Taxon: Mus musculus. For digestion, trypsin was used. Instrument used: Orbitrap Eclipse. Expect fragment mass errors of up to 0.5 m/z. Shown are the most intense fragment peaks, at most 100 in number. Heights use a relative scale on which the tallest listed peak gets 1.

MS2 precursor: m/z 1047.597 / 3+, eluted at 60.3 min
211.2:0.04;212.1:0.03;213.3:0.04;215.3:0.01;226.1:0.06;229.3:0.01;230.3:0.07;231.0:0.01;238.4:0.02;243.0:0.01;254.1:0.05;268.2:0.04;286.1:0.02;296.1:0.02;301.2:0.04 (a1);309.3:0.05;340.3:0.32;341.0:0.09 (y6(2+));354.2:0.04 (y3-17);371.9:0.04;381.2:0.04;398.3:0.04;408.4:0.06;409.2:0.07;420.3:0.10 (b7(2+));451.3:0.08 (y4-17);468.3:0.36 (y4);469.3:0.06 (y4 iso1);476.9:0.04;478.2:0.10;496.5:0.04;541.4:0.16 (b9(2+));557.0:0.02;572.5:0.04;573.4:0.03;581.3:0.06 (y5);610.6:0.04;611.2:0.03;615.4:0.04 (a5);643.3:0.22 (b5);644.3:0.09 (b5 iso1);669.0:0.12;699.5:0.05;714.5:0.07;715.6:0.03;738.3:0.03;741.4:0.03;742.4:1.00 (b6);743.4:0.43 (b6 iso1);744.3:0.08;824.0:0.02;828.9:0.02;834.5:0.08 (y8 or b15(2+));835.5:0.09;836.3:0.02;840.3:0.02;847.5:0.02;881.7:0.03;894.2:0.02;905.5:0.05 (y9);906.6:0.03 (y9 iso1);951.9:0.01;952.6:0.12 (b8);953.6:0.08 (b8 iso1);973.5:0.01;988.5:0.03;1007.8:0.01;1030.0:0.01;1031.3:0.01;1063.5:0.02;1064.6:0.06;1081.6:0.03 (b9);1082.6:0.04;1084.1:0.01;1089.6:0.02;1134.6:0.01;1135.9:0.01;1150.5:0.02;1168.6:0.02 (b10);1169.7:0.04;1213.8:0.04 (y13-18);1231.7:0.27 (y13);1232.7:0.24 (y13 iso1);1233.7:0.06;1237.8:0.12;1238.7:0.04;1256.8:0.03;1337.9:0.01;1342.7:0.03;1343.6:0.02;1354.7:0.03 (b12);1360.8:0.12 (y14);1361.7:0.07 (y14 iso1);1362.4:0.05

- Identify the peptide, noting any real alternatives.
  (tmt)-VEGGAVPLESSVLVTIEPAGTAPGVIPPVR, probability 0.99